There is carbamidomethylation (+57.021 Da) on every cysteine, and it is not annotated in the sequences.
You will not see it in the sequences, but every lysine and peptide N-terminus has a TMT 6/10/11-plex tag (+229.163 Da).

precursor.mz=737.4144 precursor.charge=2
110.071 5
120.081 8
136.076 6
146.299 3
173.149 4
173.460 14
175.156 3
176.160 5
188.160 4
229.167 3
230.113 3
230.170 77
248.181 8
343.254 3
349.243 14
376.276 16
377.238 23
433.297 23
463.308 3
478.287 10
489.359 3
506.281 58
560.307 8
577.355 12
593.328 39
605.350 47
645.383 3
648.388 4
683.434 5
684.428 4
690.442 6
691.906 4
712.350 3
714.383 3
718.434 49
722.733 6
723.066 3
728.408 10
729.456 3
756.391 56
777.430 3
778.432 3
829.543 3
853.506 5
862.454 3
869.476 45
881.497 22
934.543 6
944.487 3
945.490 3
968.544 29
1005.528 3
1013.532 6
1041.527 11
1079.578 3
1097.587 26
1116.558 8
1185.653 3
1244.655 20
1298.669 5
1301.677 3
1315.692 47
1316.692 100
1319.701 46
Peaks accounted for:
- y1 +K, 376.276
- y2 +G, 433.297
- y3 +C, 593.328
- y4 +Y, 756.391
- y5 +L, 869.476
- y6 +V, 968.544
- y7 +E, 1097.587
- b1 +F, 377.238
- b2 +E, 506.281
- b3 +V, 605.350
- b4 +L, 718.434
- b5 +Y, 881.497
- b6 +C, 1041.527
- y7-H2O, 1079.578
- a1, 349.243
- a2, 478.287
- a3, 577.355
- a4, 690.442
- a5, 853.506
- a6, 1013.532
- p-H2O++, 728.408
- F immonium, 120.081
- Y immonium, 136.076
- intact tag, 230.170
What it could be:
- FEVLYCGK: 99%
Molecular formula: C63[13C]8H110N12[15N]2O17S
Calculated monoisotopic mass: 1472.8103 Da
Backbone bonds with an ion: 7 of 7
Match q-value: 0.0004
From protein: TBC1 domain family member 4 (TBC1D4, O60343)
Position in protein: 202-209
Organism: Homo sapiens
Observed mass: 1472.814 Da
Order not shown by the fragments: none

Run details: organism=Homo sapiens. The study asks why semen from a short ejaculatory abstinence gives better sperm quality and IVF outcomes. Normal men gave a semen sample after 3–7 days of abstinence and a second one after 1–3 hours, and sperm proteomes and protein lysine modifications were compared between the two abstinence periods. Sample details: material: sperm from semen; clinical group: normal. Enzyme used for proteolysis: trypsin. Fragmentation by HCD; spectra measured on Orbitrap Fusion.